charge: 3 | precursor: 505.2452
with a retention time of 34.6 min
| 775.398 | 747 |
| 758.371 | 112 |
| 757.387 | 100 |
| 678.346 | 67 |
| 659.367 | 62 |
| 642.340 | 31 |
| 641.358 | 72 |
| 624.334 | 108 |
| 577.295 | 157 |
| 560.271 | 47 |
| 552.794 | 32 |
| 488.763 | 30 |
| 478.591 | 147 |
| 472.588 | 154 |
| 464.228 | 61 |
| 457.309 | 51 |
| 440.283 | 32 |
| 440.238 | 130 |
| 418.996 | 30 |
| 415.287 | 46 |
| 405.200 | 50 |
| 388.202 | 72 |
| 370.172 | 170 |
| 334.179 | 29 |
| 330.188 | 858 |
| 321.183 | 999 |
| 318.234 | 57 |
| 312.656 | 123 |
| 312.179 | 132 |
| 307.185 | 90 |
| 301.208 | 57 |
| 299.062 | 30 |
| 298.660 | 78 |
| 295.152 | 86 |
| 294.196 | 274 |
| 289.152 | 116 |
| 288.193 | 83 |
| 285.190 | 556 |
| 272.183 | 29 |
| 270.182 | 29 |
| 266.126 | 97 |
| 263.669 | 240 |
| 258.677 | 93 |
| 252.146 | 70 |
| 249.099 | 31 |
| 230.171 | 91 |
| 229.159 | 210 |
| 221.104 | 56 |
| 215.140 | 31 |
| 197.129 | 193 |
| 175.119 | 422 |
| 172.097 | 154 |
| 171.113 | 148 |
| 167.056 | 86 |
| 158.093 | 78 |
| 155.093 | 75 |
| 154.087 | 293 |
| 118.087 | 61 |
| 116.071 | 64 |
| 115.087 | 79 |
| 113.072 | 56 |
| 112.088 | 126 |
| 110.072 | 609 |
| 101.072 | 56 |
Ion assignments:
  175.119 y1 +R
  312.179 y2 +H
  440.238 y3 +Q
  577.295 y4 +H
  289.152 y4^2+
  678.346 y5 +T
  775.398 y6 +P
  388.202 y6^2+
  301.208 b1 +(tmt)-A
  457.309 b2 +R
  229.159 b2^2+
  312.656 b3^2+ +S(ph)
  370.172 b4^2+ +D
  158.093 y1-NH3
  295.152 y2-NH3
  560.271 y4-NH3
  757.387 y6-H2O
  758.371 y6-NH3
  440.283 b2-NH3
  263.669 b3-H3PO4^2+
  641.358 b4-H3PO4
  321.183 b4-H3PO4^2+
  488.763 b7-H3PO4^2+
  552.794 b8-H3PO4^2+
  472.588 parent-H3PO4^3+
  266.126 internal HQ
  464.228 internal PTHQ
  101.072 imm(Q)
  110.072 imm(H)
  112.088 imm(R-NH3)
  230.171 whole tag
Top candidate: (tmt)-ARS(ph)DPTHQHR
Estimated probability: 99%
Matched intensity: 57%; Backbone bonds with an ion: 9 of 9; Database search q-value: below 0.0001; Taxon: Mus musculus; Order not shown by the fragments: none

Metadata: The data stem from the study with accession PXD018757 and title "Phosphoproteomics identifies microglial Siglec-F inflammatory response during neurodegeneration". This one is from Mus musculus. Protease used: trypsin. Fragmentation type: HCD.